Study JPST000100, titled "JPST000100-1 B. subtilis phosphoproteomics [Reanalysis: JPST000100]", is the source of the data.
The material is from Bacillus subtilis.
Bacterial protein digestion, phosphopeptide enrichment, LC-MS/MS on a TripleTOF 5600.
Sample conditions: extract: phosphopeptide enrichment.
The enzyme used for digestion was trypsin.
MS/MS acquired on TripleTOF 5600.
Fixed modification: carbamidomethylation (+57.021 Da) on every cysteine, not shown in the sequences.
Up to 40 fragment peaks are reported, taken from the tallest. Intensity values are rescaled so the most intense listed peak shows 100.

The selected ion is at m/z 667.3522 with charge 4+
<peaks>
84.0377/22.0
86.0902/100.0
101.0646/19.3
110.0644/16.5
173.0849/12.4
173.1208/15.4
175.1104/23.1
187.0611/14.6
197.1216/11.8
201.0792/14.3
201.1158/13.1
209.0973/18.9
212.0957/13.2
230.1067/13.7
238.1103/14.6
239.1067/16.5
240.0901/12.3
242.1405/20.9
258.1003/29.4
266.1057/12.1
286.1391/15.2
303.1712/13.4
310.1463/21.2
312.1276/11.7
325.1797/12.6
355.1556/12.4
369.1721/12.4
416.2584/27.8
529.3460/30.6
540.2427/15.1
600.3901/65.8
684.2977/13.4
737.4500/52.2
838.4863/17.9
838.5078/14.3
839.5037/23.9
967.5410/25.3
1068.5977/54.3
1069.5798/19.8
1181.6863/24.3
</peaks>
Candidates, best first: {"NSQDGISLIQTAEGALTETHAILQR": 0.90}
PTMs: none
Error: +4.7 ppm
Cleavages seen: 8 of 24
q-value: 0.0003
Protein match: Flagellin (hag, P02968)
Organism: Bacillus subtilis
Residues the ladder does not order: N1-A15, L23-R25
Ions assigned: b3-H2O 312.1276, y3 416.2584, y4 529.3460, y5 600.3901, b7-H2O 684.2977, y6 737.4500, y7 838.4863, y8 967.5410, y9 1068.5977, y10 1181.6863